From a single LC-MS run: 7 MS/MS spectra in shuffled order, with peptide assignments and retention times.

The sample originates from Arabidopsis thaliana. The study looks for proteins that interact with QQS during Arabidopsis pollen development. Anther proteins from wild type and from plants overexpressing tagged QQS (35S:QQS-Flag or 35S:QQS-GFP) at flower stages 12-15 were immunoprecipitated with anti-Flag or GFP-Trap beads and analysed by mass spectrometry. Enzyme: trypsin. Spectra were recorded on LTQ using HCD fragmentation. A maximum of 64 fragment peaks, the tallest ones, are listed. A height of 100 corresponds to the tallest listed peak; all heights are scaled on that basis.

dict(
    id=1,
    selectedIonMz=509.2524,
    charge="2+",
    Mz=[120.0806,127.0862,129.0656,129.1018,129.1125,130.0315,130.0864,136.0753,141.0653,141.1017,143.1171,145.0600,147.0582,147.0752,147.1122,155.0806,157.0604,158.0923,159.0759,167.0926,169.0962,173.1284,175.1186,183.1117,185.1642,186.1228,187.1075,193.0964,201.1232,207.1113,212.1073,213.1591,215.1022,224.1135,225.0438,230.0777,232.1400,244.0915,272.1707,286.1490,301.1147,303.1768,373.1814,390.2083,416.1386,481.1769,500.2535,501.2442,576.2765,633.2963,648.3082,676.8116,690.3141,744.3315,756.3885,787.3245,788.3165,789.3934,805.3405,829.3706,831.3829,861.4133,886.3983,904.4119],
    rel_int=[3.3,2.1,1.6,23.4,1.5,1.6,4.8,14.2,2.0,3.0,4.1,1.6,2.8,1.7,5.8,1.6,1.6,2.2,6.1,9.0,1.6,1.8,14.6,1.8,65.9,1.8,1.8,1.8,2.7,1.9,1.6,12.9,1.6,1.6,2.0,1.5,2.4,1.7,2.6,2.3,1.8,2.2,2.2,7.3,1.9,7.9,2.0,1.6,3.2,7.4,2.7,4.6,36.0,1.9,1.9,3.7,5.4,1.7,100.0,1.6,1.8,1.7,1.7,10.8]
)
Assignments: 175.1186 y(1), 303.1768 y(2), 390.2083 y(3), 576.2765 y(4), 633.2963 y(5), 690.3141 y(6), 805.3405 y(7), 904.4119 y(8), 213.1591 b(2), 158.0923 y(1)-NH3, 286.1490 y(2)-NH3, 373.1814 y(3)-NH3, 787.3245 y(7)-H2O, 788.3165 y(7)-NH3, 886.3983 y(8)-H2O, 185.1642 a(2), 187.1075 int. VD-CO, 215.1022 int. VD, 230.0777 int. DGG, 244.0915 int. GE(cam), 301.1147 int. GGE(cam), 416.1386 int. DGGE(cam), 129.1125 immonium R
Best hit: LVDGGE(cam)SQR
Posterior probability: 0.85
Lower-ranked matches: none found
tR = 10.3 min

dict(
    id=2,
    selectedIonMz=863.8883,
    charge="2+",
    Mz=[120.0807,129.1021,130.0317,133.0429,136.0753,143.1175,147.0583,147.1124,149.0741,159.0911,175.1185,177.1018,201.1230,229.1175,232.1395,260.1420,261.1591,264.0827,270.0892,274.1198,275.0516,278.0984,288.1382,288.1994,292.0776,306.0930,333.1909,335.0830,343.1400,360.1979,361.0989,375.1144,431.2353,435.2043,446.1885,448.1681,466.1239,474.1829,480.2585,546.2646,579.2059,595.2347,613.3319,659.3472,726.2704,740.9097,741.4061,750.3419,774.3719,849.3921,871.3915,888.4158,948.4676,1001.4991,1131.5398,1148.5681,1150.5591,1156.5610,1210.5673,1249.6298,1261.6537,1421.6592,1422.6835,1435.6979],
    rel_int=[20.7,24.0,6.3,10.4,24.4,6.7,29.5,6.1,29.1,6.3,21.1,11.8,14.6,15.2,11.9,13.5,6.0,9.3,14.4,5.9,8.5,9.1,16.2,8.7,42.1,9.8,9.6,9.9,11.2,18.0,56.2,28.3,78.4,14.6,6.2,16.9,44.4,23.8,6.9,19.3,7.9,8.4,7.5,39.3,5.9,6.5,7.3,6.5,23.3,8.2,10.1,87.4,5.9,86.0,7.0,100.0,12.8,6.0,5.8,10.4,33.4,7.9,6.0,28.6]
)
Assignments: 175.1185 y(1), 232.1395 y(2), 360.1979 y(4), 431.2353 y(5), 546.2646 y(6), 659.3472 y(7), 774.3719 y(8), 888.4158 y(9), 1001.4991 y(10), 1148.5681 y(11), 1261.6537 y(12), 1435.6979 y(13), 292.0776 b(2), 466.1239 b(3), 579.2059 b(4), 726.2704 b(5), 871.3915 y(9)-NH3, 1131.5398 y(11)-NH3, 264.0827 a(2), 201.1230 int. DL-CO, 229.1175 int. DL, 260.1420 int. C(pam)L-CO, 261.1591 int. LF, 288.1382 int. C(pam)L, 335.0830 int. C(cam)C(pam), 435.2043 int. C(pam)LF, 448.1681 int. C(cam)C(pam)L, 595.2347 int. C(cam)C(pam)LF, 120.0807 immonium F, 133.0429 immonium C(cam)
Best hit: MC(cam)C(pam)LFINDLDAGAGR
Posterior probability: 0.90
Lower-ranked matches: none found
tR = 25.6 min

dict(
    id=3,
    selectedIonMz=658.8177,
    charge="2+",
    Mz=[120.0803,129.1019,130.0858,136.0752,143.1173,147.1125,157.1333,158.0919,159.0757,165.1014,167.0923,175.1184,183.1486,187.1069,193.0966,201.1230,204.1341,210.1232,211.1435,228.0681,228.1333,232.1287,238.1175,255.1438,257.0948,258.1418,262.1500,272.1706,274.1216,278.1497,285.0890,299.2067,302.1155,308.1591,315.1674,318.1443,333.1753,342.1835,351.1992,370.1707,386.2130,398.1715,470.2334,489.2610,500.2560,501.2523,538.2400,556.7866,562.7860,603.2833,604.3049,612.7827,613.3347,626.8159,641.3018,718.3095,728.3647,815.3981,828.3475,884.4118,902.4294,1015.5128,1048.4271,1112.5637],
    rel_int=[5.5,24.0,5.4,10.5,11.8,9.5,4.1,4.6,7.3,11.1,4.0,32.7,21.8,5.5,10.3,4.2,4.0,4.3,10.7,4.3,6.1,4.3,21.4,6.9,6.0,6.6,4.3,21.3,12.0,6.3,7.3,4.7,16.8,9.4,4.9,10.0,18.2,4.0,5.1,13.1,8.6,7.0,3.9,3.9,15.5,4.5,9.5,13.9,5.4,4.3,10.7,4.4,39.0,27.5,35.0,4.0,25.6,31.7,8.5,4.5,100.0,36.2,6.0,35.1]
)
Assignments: 175.1184 y(1), 272.1706 y(2), 386.2130 y(3), 500.2560 y(4), 613.3347 y(5), 728.3647 y(6), 815.3981 y(7), 902.4294 y(8), 1015.5128 y(9), 1112.5637 y(10), 556.7866 y(10)++, 302.1155 b(2), 158.0919 y(1)-NH3, 255.1438 y(2)-NH3, 884.4118 y(8)-H2O, 238.1175 b(2)-CH4SO, 351.1992 b(3)-CH4SO, 274.1216 a(2), 626.8159 precursor-CH4SO++, 183.1486 int. PI-CO, 201.1230 int. IS, 211.1435 int. PI, 228.1333 int. LN
Best hit: (cam)-M(ox)PISSDLNNPR
Posterior probability: 0.90
Lower-ranked matches: none found
tR = 13.8 min

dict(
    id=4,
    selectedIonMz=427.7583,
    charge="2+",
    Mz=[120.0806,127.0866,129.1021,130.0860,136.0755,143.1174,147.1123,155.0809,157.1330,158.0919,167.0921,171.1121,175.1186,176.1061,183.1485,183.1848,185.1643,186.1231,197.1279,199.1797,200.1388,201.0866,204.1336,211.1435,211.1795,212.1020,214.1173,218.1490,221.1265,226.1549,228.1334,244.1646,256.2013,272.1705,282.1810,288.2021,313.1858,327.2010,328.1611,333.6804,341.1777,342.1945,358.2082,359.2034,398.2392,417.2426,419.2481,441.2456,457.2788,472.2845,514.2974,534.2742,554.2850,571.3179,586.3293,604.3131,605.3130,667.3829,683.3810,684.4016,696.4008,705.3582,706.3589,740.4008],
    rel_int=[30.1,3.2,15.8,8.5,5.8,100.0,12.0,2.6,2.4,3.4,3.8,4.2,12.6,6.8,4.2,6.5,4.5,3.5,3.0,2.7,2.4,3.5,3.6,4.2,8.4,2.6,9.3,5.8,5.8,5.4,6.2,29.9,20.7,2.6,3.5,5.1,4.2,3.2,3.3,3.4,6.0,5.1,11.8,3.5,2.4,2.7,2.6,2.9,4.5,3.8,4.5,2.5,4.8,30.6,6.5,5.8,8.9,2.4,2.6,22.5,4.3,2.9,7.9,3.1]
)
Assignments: 147.1123 y(1), 244.1646 y(2), 358.2082 y(3), 457.2788 y(4), 571.3179 y(5), 684.4016 y(6), 171.1121 b(1), 398.2392 b(3), 129.1021 y(1)-H2O, 130.0860 y(1)-NH3, 226.1549 y(2)-H2O, 341.1777 y(3)-NH3, 143.1174 a(1), 256.2013 a(2), 419.2481 precursor-NH3++, 186.1231 int. NV-CO, 200.1388 int. IN-CO, 212.1020 int. NP, 214.1173 int. NV, 228.1334 int. IN, 327.2010 int. INV, 328.1611 int. NVN, 441.2456 int. INVN
Best hit: (cam)-IINVNPK
Posterior probability: 0.90
Lower-ranked matches: none found
tR = 15.2 min

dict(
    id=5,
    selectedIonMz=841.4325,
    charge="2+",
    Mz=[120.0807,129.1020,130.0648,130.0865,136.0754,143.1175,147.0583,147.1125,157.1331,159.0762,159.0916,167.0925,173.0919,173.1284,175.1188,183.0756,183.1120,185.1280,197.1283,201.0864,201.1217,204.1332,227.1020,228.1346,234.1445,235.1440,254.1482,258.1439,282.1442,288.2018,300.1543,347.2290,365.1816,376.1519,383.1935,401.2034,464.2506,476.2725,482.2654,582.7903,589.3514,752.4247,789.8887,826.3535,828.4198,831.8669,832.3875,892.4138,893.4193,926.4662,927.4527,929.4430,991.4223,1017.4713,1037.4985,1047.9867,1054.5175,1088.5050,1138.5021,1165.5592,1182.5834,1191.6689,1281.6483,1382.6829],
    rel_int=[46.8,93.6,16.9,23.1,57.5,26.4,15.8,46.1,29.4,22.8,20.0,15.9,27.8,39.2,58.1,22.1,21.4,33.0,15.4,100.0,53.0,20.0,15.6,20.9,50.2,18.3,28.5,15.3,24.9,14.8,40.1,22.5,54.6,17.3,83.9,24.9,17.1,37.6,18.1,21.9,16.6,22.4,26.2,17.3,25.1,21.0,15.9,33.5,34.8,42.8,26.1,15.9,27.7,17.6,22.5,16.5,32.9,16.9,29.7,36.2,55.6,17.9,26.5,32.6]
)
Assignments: 147.1125 y(1), 234.1445 y(2), 347.2290 y(3), 476.2725 y(4), 589.3514 y(5), 752.4247 y(6), 926.4662 y(7), 1054.5175 y(8), 1182.5834 y(9), 1281.6483 y(10), 1382.6829 y(11), 201.0864 b(2), 300.1543 b(3), 401.2034 b(4), 129.1020 y(1)-H2O, 130.0865 y(1)-NH3, 1037.4985 y(8)-NH3, 1165.5592 y(9)-NH3, 582.7903 y(9)-H2O++, 183.0756 b(2)-H2O, 282.1442 b(3)-H2O, 383.1935 b(4)-H2O, 482.2654 b(5)-H2O, 173.0919 a(2), 173.1284 int. VT-CO, 183.1120 int. VT-H2O, 201.1217 int. VT, 228.1346 int. VQ, 136.0754 immonium Y
Best hit: EAVTVQQC(pam)YIELSK
Posterior probability: 0.90
Lower-ranked matches: none found
tR = 21.1 min

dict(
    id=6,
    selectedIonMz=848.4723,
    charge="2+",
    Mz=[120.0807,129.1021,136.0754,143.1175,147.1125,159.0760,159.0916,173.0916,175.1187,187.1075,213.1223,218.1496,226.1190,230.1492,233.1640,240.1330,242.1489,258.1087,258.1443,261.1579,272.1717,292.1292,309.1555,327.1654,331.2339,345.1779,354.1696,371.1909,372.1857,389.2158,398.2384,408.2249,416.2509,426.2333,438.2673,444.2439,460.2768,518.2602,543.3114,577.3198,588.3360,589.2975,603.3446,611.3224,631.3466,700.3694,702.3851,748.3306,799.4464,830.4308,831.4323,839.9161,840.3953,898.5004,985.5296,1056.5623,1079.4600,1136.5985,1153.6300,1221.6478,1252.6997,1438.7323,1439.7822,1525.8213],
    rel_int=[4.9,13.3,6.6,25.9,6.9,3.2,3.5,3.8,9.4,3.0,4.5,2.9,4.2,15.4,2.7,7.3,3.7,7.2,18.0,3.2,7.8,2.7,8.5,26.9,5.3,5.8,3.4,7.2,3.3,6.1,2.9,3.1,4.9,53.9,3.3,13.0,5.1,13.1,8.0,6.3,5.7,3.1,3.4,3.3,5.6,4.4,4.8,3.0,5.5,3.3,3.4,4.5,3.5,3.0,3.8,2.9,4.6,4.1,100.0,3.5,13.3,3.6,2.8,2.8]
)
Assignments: 175.1187 y(1), 272.1717 y(2), 700.3694 y(6), 799.4464 y(7), 898.5004 y(8), 985.5296 y(9), 1056.5623 y(10), 1153.6300 y(11), 577.3198 y(11)++, 1252.6997 y(12), 1525.8213 y(15), 258.1443 b(2), 345.1779 b(3), 444.2439 b(4), 543.3114 b(5), 1136.5985 y(11)-NH3, 240.1330 b(2)-H2O, 327.1654 b(3)-H2O, 426.2333 b(4)-H2O, 143.1175 a(1), 230.1492 a(2), 416.2509 a(4), 159.0760 int. AS, 187.1075 int. SV, 372.1857 int. ENK
Best hit: (cam)-LSSVVPASVVGENKPR
Posterior probability: 0.90
Lower-ranked matches: none found
tR = 17.7 min

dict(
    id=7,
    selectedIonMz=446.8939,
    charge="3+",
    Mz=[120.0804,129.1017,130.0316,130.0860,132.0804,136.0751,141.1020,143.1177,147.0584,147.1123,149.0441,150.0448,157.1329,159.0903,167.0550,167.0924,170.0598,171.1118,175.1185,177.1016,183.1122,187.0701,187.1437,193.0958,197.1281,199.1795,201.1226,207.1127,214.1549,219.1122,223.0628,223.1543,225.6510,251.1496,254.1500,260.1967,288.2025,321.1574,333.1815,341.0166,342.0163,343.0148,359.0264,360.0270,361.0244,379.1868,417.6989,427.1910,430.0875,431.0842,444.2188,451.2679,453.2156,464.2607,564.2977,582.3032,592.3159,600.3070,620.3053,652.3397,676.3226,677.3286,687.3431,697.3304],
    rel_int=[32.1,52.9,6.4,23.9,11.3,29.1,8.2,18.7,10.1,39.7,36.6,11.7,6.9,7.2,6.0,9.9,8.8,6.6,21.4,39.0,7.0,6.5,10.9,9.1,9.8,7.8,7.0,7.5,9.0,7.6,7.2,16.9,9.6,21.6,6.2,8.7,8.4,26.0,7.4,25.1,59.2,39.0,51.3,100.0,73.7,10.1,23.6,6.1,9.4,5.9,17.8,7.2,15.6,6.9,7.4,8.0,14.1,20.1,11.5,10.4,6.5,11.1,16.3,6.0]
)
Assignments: 147.1123 y(1), 321.1574 y(2), 620.3053 y(5), 379.1868 y(6)++, 251.1496 b(2), 451.2679 b(4), 582.3032 b(5), 417.6989 b(7)++, 453.2156 b(8)++, 129.1017 y(1)-H2O, 130.0860 y(1)-NH3, 564.2977 b(5)-H2O, 444.2188 b(8)-H2O++, 223.1543 a(2)
Best hit: HLLSMHDAIC(pam)K
Posterior probability: 0.90
Lower-ranked matches: none found
tR = 14.7 min